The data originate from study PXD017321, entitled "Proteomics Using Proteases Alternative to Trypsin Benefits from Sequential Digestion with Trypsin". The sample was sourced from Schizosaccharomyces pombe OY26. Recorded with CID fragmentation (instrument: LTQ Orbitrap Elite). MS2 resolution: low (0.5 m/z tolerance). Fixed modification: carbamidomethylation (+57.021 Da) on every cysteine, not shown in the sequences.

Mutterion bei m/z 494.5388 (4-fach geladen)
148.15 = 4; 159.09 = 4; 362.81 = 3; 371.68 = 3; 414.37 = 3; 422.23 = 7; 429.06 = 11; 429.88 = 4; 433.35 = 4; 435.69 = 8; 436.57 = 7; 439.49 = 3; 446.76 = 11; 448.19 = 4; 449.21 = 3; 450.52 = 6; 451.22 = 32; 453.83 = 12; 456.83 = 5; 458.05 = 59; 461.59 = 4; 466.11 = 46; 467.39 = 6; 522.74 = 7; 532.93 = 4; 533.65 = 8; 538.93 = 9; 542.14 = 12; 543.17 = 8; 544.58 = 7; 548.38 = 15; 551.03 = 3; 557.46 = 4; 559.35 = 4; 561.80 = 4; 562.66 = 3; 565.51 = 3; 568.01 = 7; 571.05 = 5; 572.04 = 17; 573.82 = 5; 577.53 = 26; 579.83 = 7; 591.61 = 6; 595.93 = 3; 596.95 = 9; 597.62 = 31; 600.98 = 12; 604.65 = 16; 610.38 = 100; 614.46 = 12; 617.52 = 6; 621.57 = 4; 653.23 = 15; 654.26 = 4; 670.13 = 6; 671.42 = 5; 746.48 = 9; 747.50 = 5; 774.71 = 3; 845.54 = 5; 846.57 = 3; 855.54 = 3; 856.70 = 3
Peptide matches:
1. DAAREKALKVGAKKVYVE	near certain, 99%
Mods: none; Error: -0.1 ppm; Share of listed intensity explained: 22%; Bonds covered: 5 of 17; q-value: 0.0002; Protein: Argininosuccinate synthase (arg12, O94354); Order taken from the database: D1-K6, K9-V10, G11-V17
Labelled peaks: 148.15 [y1]; 159.09 [a2]; 542.14 [b10++]; 610.38 [b17+++]; 617.52 [y11++]; 653.23 [y12++ or b6-H2O]; 671.42 [b6]; 855.54 [b8]